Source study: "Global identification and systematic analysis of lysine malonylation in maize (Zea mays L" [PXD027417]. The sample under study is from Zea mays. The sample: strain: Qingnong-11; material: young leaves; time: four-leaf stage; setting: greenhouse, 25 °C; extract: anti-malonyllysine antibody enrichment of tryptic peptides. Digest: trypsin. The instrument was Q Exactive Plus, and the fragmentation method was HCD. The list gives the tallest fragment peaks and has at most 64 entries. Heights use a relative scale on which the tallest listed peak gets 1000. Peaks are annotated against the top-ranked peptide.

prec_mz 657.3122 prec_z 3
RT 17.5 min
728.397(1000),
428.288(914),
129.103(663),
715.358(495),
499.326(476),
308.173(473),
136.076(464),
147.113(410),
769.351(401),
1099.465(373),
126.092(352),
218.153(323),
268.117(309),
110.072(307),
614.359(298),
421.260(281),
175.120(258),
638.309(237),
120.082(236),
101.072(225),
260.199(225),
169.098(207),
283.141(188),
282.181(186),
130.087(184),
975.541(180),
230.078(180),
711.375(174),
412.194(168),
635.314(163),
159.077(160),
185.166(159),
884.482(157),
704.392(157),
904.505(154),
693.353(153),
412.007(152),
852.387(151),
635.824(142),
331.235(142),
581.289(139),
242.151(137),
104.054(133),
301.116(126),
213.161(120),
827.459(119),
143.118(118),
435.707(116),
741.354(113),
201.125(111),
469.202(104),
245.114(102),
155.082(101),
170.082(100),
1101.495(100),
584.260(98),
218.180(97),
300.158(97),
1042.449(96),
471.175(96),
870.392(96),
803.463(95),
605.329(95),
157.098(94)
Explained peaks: [(147.113, "y1 +K"), (260.199, "y2 +L"), (331.235, "y3 +A"), (428.288, "y4 +P"), (499.326, "y5 +A"), (614.359, "y6 +D"), (728.397, "y7 +N"), (827.459, "y8 +V"), (884.482, "y9 +G"), (129.103, "y1-18"), (130.087, "y1-17"), (711.375, "y7-17"), (230.078, "internal GDG"), (282.181, "internal PAL"), (301.116, "internal NDA"), (104.054, "Imm-M"), (110.072, "Imm-H")]
Plausible peptides:
#1 K[+86.0004]HIC[+57.0215]GMTGDGVNDAPALK - 99%
Precursor error: +5.8 ppm; Explained intensity: 39%; Backbone bonds with an ion: 9 of 17; Neutral mass: 1968.915 Da; Stretches of unproven order: K1-D9